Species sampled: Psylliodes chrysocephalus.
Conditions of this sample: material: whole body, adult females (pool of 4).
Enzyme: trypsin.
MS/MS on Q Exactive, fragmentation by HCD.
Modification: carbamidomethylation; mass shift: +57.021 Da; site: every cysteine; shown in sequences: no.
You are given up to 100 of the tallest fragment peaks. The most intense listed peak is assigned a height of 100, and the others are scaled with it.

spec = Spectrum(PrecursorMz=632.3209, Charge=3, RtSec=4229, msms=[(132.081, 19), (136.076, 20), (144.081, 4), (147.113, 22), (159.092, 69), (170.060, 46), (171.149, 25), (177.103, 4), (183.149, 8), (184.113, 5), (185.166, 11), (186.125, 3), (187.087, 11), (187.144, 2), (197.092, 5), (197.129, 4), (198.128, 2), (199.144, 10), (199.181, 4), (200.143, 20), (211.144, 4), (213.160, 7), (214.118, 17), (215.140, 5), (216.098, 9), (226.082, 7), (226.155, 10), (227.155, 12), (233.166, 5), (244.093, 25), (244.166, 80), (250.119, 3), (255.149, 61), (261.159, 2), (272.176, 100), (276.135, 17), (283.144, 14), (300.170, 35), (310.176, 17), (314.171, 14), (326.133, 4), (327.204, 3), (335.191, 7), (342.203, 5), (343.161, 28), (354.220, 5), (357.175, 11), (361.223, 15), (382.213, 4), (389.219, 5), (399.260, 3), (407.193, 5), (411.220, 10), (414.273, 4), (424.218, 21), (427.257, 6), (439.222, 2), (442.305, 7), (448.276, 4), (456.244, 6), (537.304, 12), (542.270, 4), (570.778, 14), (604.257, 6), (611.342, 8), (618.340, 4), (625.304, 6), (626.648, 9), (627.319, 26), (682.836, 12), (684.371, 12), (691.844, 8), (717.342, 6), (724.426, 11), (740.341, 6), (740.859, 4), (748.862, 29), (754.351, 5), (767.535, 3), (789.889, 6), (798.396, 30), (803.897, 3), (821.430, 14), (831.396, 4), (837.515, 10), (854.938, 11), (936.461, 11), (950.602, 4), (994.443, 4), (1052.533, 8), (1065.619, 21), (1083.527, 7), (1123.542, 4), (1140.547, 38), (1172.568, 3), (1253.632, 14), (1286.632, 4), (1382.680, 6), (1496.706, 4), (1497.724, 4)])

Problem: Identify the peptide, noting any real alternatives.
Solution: WLVNELGFDHFINYK
Chance of being right: 99%

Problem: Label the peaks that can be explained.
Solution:
272.176 a2
159.092 imm(W)
1140.547 y9
300.170 b2
798.396 y13++
748.862 y12++
343.161 internal VNE
627.319 y10++
244.093 internal NE
147.113 y1
424.218 y3
136.076 imm(Y)
214.118 internal VN
310.176 y2
821.430 y6
570.778 y9++
1253.632 y10
682.836 y11-H2O++
537.304 y4
684.371 y5
185.166 internal LV-CO
936.461 y7
854.938 y14++
357.175 internal NEL
411.220 y6++
626.648 prec-NH3+++
216.098 internal NE-CO
691.844 y11++
213.160 internal LV
1083.527 y8
226.082 internal NE-H2O
789.889 y13-NH3++
456.244 internal LVNE
1382.680 y11
625.304 b5-NH3
407.193 y3-NH3
233.166 internal FI-CO
542.270 y8++
1496.706 y12
186.125 internal VN-CO
327.204 internal LVN
261.159 internal FI

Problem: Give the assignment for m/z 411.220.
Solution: For m/z 411.220, the assignment is y6++: the last 6 residues (HFINYK), charge 2+.

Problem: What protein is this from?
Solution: Prostaglandin reductase 1 (PSYICH_LOCUS2168, A0A9P0CKT3), residues 207 to 221.